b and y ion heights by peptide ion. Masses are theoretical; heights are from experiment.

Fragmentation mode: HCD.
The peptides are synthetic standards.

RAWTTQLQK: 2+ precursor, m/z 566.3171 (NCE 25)
peak 147.113 / 72 <y1>
peak 228.146 / 4 <b2>
peak 258.140 / 39 <b4++>
peak 275.171 / 42 <y2>
peak 308.664 / 2 <b5++>
peak 372.693 / 15 <b6++>
peak 388.255 / 23 <y3>
peak 414.225 / 11 <b3>
peak 429.235 / 37 <b7++>
peak 493.264 / 9 <b8++>
peak 515.273 / 13 <b4>
peak 516.314 / 5 <y4>
peak 616.320 / 19 <b5>
peak 617.362 / 5 <y5>
peak 718.409 / 6 <y6>
peak 744.379 / 100 <b6>
peak 857.463 / 100 <b7>
peak 904.489 / 3 <y7>
peak 975.526 / 10 <y8>
peak 985.521 / 91 <b8>

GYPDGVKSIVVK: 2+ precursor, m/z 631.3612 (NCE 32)
peak 147.113 / 11 <y1>
peak 221.092 / 4 <b2>
peak 246.181 / 9 <y2>
peak 345.250 / 2 <y3>
peak 415.279 / 10 <y8++>
peak 472.792 / 6 <y9++>
peak 521.319 / 100 <y10++>
peak 545.366 / 4 <y5>
peak 589.262 / 1 <b6>
peak 602.850 / 2 <y11++>
peak 673.461 / 8 <y6>
peak 772.529 / 1 <y7>
peak 829.551 / 9 <y8>
peak 917.473 / 2 <b9>
peak 944.578 / 8 <y9>
peak 1016.541 / 3 <b10>
peak 1041.630 / 17 <y10>
peak 1115.609 / 1 <b11>

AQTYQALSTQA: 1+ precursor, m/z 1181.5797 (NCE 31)
peak 200.103 / 86 <b2>
peak 218.114 / 22 <y2>
peak 301.151 / 64 <b3>
peak 464.214 / 97 <b4>
peak 519.277 / 15 <y5>
peak 592.273 / 29 <b5>
peak 663.310 / 100 <b6>
peak 718.373 / 14 <y7>
peak 776.394 / 33 <b7>
peak 863.426 / 24 <b8>

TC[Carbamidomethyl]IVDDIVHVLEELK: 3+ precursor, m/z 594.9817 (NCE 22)
peak 260.197 / 5 <y2>
peak 262.086 / 31 <b2>
peak 375.170 / 8 <b3>
peak 389.239 / 2 <y3>
peak 434.250 / 4 <y7++>
peak 474.238 / 2 <b4>
peak 527.255 / 2 <b9++>
peak 540.327 / 3 <y9++>
peak 597.840 / 4 <y10++>
peak 631.366 / 2 <y5>
peak 655.354 / 14 <y11++>
peak 704.888 / 48 <y12++>
peak 730.435 / 2 <y6>
peak 761.430 / 100 <y13++>
peak 841.445 / 4 <y14++>
peak 867.493 / 3 <y7>
peak 966.562 / 2 <y8>